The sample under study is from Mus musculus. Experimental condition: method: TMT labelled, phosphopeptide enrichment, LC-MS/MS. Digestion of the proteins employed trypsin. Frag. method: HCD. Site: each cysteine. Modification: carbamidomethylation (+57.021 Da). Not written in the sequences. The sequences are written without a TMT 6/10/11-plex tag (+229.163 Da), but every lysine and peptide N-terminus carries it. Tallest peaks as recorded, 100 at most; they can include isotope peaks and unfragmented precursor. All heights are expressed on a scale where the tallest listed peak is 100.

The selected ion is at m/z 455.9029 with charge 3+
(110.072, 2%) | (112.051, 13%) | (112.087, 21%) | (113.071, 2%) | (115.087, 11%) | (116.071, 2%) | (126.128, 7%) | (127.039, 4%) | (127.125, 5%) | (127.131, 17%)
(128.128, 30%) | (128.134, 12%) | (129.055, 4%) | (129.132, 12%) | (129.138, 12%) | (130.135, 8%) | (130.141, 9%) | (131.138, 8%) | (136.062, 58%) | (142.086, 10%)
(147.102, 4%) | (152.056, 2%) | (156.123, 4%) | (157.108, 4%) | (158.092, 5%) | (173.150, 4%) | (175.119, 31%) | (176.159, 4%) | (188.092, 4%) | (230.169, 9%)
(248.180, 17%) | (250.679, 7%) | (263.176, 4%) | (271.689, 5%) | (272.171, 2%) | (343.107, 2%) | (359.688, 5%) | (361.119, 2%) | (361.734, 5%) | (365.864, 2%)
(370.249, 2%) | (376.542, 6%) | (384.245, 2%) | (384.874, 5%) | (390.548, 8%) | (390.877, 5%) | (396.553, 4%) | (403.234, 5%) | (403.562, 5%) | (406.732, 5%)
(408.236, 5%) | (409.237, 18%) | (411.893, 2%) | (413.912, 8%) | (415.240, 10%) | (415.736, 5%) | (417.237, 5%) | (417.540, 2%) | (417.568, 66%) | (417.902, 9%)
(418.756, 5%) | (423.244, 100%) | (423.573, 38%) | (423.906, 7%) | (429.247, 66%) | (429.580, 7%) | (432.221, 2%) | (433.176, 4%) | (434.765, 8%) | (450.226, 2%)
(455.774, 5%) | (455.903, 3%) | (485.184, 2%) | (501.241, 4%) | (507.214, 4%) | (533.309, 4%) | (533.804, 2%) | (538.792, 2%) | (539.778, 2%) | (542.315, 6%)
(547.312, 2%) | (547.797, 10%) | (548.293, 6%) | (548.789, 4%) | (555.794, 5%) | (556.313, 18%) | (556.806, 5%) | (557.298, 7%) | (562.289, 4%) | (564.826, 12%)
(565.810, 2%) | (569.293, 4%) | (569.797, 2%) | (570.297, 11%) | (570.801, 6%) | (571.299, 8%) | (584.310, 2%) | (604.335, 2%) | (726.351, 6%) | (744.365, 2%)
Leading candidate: RRPQS[+79.9663]QER, 99%
Chemical formula: C49[13C]4H94N20[15N]O19P; Precursor mass error: -0.6 ppm; Explained intensity: 35%; Backbone bonds with an ion: 4 of 7; Residues whose order the peaks leave open: R1-R2, P3-Q4, Q6-E7
Assigned peaks: imm. R-NH3 (112.087), reporter (126.128), reporter (127.125), reporter (127.131), reporter (128.128), reporter (128.134), reporter (129.132), reporter (129.138), reporter (130.135), reporter (130.141), reporter (131.138), y1-H2O (157.108), y1-NH3 (158.092), y1 (175.119), tag ion (230.169), b2-NH3++ (263.176), b2++ (271.689), b4++ (384.245), b5-H3PO4++ (418.756), prec-H3PO4+++ (423.244), y3 (432.221), prec-NH3+++ (450.226), prec+++ (455.903), y4-H3PO4 (501.241), b7-H3PO4++ (547.312), y6-H3PO4 (726.351)